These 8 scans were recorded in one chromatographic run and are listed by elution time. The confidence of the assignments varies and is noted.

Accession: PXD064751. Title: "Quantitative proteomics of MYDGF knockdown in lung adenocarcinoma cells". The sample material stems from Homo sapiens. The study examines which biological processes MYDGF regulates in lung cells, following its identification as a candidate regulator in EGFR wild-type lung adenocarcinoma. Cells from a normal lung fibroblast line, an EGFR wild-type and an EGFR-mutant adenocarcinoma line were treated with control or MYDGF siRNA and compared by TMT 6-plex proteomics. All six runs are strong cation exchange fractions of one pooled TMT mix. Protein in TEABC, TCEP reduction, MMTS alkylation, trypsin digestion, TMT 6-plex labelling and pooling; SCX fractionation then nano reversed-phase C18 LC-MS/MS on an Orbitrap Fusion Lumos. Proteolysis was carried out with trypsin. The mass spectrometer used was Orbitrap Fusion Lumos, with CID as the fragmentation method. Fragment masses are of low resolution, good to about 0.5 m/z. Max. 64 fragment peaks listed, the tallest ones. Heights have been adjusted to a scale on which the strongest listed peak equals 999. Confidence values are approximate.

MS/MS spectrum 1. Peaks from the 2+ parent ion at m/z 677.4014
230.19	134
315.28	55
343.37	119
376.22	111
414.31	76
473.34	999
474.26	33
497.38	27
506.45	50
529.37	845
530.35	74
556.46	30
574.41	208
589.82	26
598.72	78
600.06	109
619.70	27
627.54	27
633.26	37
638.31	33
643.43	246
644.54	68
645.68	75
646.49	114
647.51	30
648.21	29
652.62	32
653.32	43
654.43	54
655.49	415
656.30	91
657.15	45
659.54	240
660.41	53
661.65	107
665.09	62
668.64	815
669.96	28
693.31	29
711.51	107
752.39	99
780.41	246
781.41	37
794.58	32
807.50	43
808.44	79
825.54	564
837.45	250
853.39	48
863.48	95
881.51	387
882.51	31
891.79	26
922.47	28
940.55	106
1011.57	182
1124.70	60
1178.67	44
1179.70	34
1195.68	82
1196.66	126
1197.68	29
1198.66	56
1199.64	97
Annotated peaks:
376.22  y(1) +K(+229.16)
473.34  y(2) +P
574.41  y(3) +T
711.51  y(4) +H
825.54  y(5) +N
940.55  y(6) +D
1011.57  y(7) +A
506.45  y(7)²⁺
343.37  b(1) +(+229.16)-I
414.31  b(2) +A
529.37  b(3) +D
643.43  b(4) +N
780.41  b(5) +H
881.51  b(6) +T
556.46  y(3)-H2O
807.50  y(5)-H2O
808.44  y(5)-NH3
922.47  y(6)-H2O
863.48  b(6)-H2O
315.28  a(1)
668.64  prec-H2O²⁺
474.26  y(2)+i
530.35  b(3)+i
644.54  b(4)+i
781.41  b(5)+i
882.51  b(6)+i
Peptide call: (+229.16)-IADNHTPK(+229.16) (99%)

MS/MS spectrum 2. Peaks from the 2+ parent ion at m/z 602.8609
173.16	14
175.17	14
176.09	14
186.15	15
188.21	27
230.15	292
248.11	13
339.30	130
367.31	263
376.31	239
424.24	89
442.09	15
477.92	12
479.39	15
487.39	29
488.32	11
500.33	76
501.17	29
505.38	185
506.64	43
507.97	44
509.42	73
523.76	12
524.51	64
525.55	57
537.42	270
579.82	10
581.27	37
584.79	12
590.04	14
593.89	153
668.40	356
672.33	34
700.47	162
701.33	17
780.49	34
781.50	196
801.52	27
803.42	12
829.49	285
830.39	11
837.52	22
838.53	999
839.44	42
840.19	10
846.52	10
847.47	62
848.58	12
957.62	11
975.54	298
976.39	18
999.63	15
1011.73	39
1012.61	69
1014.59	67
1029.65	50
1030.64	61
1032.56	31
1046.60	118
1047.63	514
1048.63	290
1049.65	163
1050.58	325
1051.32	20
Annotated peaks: none made
Peptide call: no peptide assigned

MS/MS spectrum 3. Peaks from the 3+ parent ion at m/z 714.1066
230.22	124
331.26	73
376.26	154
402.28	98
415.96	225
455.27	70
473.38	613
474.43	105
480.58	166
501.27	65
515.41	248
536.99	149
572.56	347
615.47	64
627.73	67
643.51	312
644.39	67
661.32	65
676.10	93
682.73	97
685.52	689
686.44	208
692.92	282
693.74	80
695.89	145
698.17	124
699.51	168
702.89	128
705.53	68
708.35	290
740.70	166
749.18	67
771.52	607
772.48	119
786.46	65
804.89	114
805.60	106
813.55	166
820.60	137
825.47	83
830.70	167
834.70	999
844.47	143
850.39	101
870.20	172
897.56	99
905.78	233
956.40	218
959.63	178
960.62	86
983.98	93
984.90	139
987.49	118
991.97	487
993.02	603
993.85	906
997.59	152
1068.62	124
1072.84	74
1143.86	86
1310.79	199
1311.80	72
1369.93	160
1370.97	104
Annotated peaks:
376.26  y(1) +K(+229.16)
473.38  y(2) +P
830.70  y(3) +K(+229.16)
415.96  y(3)²⁺
959.63  y(4) +E
480.58  y(4)²⁺
1072.84  y(5) +I
1143.86  y(6) +A
572.56  y(6)²⁺
1369.93  y(8) +PE
685.52  y(8)²⁺
813.55  y(10)²⁺ +QQ
870.20  y(11)²⁺ +L
905.78  y(12)²⁺ +A
331.26  b(1) +(+229.16)-T
402.28  b(2) +A
515.41  b(3) +L
643.51  b(4) +Q
771.52  b(5) +Q
997.59  b(7) +PE
1068.62  b(8) +A
1310.79  b(10) +IE
834.70  b(11)²⁺ +K(+229.16)
740.70  y(9)-H2O²⁺
615.47  a(4)
536.99  y(5)²⁺ or y(10)-H2O³⁺
708.35  prec-H2O³⁺
474.43  y(2)+i
644.39  b(4)+i
772.48  b(5)+i
960.62  y(4)+i
1311.80  b(10)+i
1370.97  y(8)+i
Peptide call: (+229.16)-TALQQPEAIEK(+229.16)PK(+229.16) (99%)

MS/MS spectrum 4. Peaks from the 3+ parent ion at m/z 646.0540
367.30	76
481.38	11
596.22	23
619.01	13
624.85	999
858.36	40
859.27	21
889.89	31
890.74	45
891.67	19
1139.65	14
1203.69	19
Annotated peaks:
367.30  y(2)²⁺ +K(+229.16)K(+229.16)
1203.69  b(8)
858.36  b(5)-H2O
859.27  b(5)-H2O+i
Peptide call: (+229.16)-EM(+15.99)EQLVLDK(+229.16)K(+229.16) (60%)

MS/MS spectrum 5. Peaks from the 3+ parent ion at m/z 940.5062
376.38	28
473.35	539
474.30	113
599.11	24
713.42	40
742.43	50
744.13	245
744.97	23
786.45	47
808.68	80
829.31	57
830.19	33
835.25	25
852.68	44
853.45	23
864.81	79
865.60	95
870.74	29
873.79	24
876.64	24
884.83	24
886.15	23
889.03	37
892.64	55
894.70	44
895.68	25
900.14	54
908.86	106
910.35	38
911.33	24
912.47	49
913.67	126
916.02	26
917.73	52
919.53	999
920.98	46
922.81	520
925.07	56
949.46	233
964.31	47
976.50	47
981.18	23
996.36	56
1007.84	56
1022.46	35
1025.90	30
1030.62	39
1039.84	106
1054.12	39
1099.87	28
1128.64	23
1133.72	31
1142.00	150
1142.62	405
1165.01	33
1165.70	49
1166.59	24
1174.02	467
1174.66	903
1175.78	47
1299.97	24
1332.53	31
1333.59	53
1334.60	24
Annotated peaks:
376.38  y(1) +K(+229.16)
473.35  y(2) +P
742.43  y(5) +PGD
829.31  y(6) +S
976.50  y(7) +M(+15.99)
1333.59  y(10) +ELD
1054.12  y(15)²⁺
713.42  b(4)
744.13  b(9)²⁺
808.68  b(10)²⁺ +E
922.81  b(12)²⁺ +LD
1039.84  b(14)²⁺ +M(+15.99)S
1174.02  b(17)²⁺ +PGD
913.67  b(12)-H2O²⁺
474.30  y(2)+i
830.19  y(6)+i
1334.60  y(10)+i
Peptide call: (+229.16)-LQQNPGK(+229.16)FDELDM(+15.99)SPGDPK(+229.16) (99%)

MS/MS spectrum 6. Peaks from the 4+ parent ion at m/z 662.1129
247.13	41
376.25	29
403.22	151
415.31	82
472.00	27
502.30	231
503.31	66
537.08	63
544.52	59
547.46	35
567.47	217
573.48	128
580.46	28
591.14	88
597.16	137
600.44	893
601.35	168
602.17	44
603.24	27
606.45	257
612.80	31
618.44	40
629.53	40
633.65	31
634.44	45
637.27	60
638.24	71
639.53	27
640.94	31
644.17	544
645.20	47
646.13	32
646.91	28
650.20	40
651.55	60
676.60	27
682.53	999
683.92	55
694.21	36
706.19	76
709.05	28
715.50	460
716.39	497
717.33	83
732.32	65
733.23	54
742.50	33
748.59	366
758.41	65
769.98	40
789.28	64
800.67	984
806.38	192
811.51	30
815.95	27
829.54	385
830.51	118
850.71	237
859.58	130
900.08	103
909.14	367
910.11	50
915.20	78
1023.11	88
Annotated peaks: none made
Peptide call: no confident match

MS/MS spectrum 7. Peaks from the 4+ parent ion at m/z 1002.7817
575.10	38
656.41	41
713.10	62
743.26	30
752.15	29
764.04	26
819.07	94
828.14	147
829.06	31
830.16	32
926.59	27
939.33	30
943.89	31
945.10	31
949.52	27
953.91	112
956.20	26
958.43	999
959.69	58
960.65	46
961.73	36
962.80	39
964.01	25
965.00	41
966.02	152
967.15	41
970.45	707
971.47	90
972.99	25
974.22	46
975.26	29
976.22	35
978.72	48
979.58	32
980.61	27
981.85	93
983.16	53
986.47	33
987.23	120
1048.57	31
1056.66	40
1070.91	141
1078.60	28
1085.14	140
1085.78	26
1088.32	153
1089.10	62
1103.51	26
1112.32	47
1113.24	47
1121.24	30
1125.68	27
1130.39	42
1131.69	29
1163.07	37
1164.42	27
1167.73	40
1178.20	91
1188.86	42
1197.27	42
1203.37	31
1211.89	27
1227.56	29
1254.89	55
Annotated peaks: none made
Peptide call: no peptide assigned

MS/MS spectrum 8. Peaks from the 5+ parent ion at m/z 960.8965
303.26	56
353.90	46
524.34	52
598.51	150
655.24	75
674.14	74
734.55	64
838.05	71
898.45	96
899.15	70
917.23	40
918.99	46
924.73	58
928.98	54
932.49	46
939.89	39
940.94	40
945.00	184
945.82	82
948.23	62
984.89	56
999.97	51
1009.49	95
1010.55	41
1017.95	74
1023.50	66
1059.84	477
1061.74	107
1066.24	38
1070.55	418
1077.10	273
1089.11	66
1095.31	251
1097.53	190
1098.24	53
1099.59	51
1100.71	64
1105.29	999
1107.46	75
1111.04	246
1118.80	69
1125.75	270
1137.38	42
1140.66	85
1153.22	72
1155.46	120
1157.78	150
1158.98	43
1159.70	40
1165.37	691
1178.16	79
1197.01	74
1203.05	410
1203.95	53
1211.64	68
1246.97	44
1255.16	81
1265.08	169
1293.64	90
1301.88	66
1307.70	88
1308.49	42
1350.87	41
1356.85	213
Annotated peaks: none made
Peptide call: not identified